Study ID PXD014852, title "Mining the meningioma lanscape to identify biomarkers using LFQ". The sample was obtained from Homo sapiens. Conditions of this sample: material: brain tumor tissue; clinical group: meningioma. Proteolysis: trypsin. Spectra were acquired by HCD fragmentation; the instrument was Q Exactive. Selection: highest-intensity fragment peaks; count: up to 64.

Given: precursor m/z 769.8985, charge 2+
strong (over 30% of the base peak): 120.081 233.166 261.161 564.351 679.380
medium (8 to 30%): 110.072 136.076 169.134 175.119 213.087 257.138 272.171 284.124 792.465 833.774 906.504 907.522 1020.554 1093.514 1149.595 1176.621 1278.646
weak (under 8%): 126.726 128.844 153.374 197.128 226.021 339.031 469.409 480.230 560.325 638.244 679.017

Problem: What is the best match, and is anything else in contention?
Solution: FLEENNLDYIIR 99%

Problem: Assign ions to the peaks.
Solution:
y1 175.119
y4 564.351
y5 679.380
y6 792.465
y7 906.504
y8 1020.554
y9 1149.595
y10 1278.646
b2 261.161
a2 233.166
imm. F 120.081
imm. Y 136.076

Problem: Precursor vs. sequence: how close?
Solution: The m/z should be 769.8961 in theory, so the error is +3.1 ppm.

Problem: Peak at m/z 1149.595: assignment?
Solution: The peak at m/z 1149.595 is assigned to y9, which represents the last 9 residues (ENNLDYIIR), charge 1+.

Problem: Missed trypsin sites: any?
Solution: Missed sites: 0.